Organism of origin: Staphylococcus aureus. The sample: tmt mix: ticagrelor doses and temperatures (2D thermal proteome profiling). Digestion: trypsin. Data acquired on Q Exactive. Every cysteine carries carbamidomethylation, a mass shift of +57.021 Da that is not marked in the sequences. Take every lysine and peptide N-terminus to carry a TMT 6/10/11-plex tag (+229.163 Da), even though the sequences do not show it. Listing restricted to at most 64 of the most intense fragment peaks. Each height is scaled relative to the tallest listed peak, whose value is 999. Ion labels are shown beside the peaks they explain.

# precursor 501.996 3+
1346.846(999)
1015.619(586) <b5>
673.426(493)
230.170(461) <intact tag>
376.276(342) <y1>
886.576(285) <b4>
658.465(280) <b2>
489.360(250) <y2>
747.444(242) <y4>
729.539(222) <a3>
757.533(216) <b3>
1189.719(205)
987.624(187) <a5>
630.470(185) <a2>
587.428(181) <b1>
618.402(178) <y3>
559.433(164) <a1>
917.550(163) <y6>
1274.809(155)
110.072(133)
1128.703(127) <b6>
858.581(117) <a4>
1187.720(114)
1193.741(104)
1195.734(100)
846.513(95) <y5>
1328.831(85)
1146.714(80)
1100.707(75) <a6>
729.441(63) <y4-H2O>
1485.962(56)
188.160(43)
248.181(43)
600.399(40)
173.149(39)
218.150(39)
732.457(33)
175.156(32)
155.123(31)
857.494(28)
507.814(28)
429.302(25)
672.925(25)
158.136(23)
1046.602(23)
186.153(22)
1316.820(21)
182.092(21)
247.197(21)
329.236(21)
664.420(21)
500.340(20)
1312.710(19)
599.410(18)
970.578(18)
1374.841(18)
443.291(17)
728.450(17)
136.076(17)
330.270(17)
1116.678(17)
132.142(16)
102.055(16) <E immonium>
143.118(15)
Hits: {"KAVEEIK": "99%"}
PTMs: only the fixed ones
Molecular formula: C60[13C]12H125N12[15N]3O18
Cleavages seen: 6 of 6
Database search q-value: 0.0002
Protein: Large ribosomal subunit protein uL1 (rplA, P66091)
Position in protein: 151-157
Measured neutral mass: 1502.966 Da
Residues whose order the peaks leave open: none